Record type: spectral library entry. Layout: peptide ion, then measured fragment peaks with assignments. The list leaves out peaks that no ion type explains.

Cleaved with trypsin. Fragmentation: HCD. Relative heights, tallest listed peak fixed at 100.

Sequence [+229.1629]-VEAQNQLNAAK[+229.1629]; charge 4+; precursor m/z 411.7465
<p m="102.055" h="8"/> E immonium;
<p m="230.170" h="56"/> cleaved tag;
<p m="301.243" h="19"/> a1;
<p m="329.238" h="36"/> b1;
<p m="376.275" h="38"/> y1;
<p m="430.285" h="20"/> a2;
<p m="447.312" h="17"/> y2;
<p m="458.281" h="100"/> b2;
<p m="615.364" h="9"/> y4-NH3;
<p m="632.394" h="5"/> y4
Probability: 99%

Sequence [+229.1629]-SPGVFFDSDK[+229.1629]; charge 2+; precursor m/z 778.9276
<p m="120.082" h="7"/> F immonium;
<p m="155.083" h="13"/> internal PG;
<p m="230.172" h="100"/> cleaved tag;
<p m="254.152" h="10"/> internal PGV;
<p m="289.209" h="24"/> a1;
<p m="317.205" h="36"/> b1;
<p m="376.279" h="39"/> y1;
<p m="401.222" h="3"/> internal PGVF;
<p m="471.281" h="12"/> b3;
<p m="491.304" h="3"/> y2;
<p m="542.355" h="11"/> a4;
<p m="570.350" h="11"/> b4;
<p m="578.341" h="25"/> y3;
<p m="620.833" h="3"/> y9++;
<p m="663.320" h="3"/> internal PGVFFD;
<p m="693.368" h="7"/> y4;
<p m="717.416" h="5"/> b5;
<p m="840.428" h="7"/> y5;
<p m="979.520" h="6"/> b7;
<p m="987.506" h="8"/> y6;
<p m="1086.572" h="1"/> y7;
<p m="1143.598" h="3"/> y8;
<p m="1181.582" h="4"/> b9;
<p m="1240.655" h="14"/> y9
Probability: 99%

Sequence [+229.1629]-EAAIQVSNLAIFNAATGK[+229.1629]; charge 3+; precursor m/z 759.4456
<p m="101.073" h="10"/> Q immonium;
<p m="120.082" h="9"/> F immonium;
<p m="202.082" h="10"/> internal SN;
<p m="228.135" h="11"/> internal QV;
<p m="230.172" h="51"/> cleaved tag;
<p m="262.120" h="14"/> internal FN;
<p m="301.155" h="7"/> internal VSN;
<p m="315.169" h="14"/> internal QVS;
<p m="333.160" h="12"/> internal FNA;
<p m="359.216" h="23"/> b1;
<p m="376.280" h="44"/> y1;
<p m="433.302" h="83"/> y2;
<p m="473.299" h="8"/> a3;
<p m="501.291" h="43"/> b3;
<p m="534.351" h="91"/> y3;
<p m="587.371" h="13"/> y4-H2O;
<p m="605.392" h="93"/> y4;
<p m="614.376" h="65"/> b4;
<p m="676.425" h="36"/> y5;
<p m="742.436" h="100"/> b5;
<p m="790.468" h="60"/> y6;
<p m="841.506" h="39"/> b6;
<p m="910.522" h="11"/> b7-H2O;
<p m="920.516" h="16"/> y7-NH3;
<p m="928.542" h="15"/> b7;
<p m="937.541" h="64"/> y7;
<p m="1024.577" h="12"/> b8-H2O;
<p m="1042.583" h="38"/> b8;
<p m="1050.622" h="21"/> y8;
<p m="1121.669" h="10"/> y9;
<p m="1155.672" h="19"/> b9;
<p m="1226.703" h="37"/> b10;
<p m="1339.775" h="12"/> b11
Probability: 99%

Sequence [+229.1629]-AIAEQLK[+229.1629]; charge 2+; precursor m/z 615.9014
<p m="101.072" h="3"/> Q immonium;
<p m="157.135" h="3"/> internal IA-CO;
<p m="185.130" h="3"/> internal IA;
<p m="201.089" h="2"/> internal AE;
<p m="230.172" h="100"/> cleaved tag;
<p m="240.101" h="2"/> internal EQ-H2O;
<p m="258.109" h="2"/> internal EQ;
<p m="273.214" h="33"/> a1;
<p m="301.209" h="69"/> b1;
<p m="314.174" h="2"/> internal IAE;
<p m="329.148" h="4"/> internal AEQ;
<p m="376.280" h="36"/> y1;
<p m="386.300" h="16"/> a2;
<p m="414.296" h="37"/> b2;
<p m="442.234" h="2"/> internal IAEQ;
<p m="457.339" h="4"/> a3;
<p m="485.334" h="23"/> b3;
<p m="489.365" h="16"/> y2;
<p m="600.398" h="4"/> y3-NH3;
<p m="606.897" h="5"/> precursor-H2O++;
<p m="607.392" h="5"/> precursor-NH3++;
<p m="714.442" h="6"/> a5;
<p m="742.437" h="23"/> b5;
<p m="746.468" h="11"/> y4;
<p m="817.505" h="24"/> y5;
<p m="827.526" h="2"/> a6;
<p m="855.522" h="10"/> b6;
<p m="930.592" h="15"/> y6
Probability: 90%

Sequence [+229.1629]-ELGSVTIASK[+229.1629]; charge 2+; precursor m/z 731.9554
<p m="159.078" h="2"/> internal AS;
<p m="230.172" h="100"/> cleaved tag;
<p m="331.221" h="30"/> a1;
<p m="345.179" h="3"/> internal GSVT;
<p m="359.216" h="70"/> b1;
<p m="376.279" h="27"/> y1;
<p m="444.306" h="11"/> a2;
<p m="463.312" h="27"/> y2;
<p m="472.302" h="23"/> b2;
<p m="529.323" h="16"/> b3;
<p m="534.351" h="32"/> y3;
<p m="588.361" h="11"/> a4;
<p m="598.346" h="5"/> b4-H2O;
<p m="616.356" h="35"/> b4;
<p m="647.435" h="12"/> y4;
<p m="687.430" h="10"/> a5;
<p m="697.412" h="5"/> b5-H2O;
<p m="715.426" h="21"/> b5;
<p m="722.950" h="10"/> precursor-H2O++;
<p m="748.483" h="22"/> y5;
<p m="788.479" h="3"/> a6;
<p m="798.464" h="10"/> b6-H2O;
<p m="816.474" h="28"/> b6;
<p m="847.553" h="6"/> y6;
<p m="901.570" h="3"/> a7;
<p m="911.553" h="6"/> b7-H2O;
<p m="929.558" h="11"/> b7;
<p m="934.586" h="5"/> y7;
<p m="991.610" h="14"/> y8;
<p m="1000.600" h="12"/> b8;
<p m="1104.694" h="12"/> y9
Probability: 99%

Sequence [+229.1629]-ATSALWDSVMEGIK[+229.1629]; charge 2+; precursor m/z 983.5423
<p m="159.091" h="10"/> W immonium;
<p m="230.169" h="100"/> cleaved tag;
<p m="242.113" h="5"/> internal TSA-H2O;
<p m="260.122" h="4"/> internal TSA;
<p m="273.210" h="22"/> a1;
<p m="301.205" h="38"/> b1;
<p m="302.112" h="4"/> internal WD;
<p m="318.110" h="3"/> internal MEG;
<p m="374.260" h="10"/> a2;
<p m="376.275" h="60"/> y1;
<p m="402.254" h="28"/> b2;
<p m="415.199" h="2"/> internal LWD;
<p m="461.292" h="12"/> a3;
<p m="471.276" h="8"/> b3-H2O;
<p m="489.286" h="44"/> b3;
<p m="489.356" h="12"/> y2;
<p m="532.327" h="24"/> a4;
<p m="542.312" h="10"/> b4-H2O;
<p m="546.380" h="41"/> y3;
<p m="560.323" h="73"/> b4;
<p m="645.409" h="12"/> a5;
<p m="657.408" h="4"/> y4-H2O;
<p m="673.406" h="51"/> b5;
<p m="675.420" h="16"/> y4;
<p m="806.463" h="21"/> y5;
<p m="831.487" h="5"/> a6;
<p m="859.483" h="7"/> b6;
<p m="905.534" h="6"/> y6;
<p m="974.514" h="36"/> b7;
<p m="975.030" h="2"/> precursor-NH3++;
<p m="992.562" h="19"/> y7;
<p m="1043.541" h="5"/> b8-H2O;
<p m="1061.544" h="14"/> b8;
<p m="1107.592" h="11"/> y8;
<p m="1142.600" h="7"/> b9-H2O;
<p m="1160.617" h="6"/> b9;
<p m="1293.675" h="9"/> y9
Probability: 99%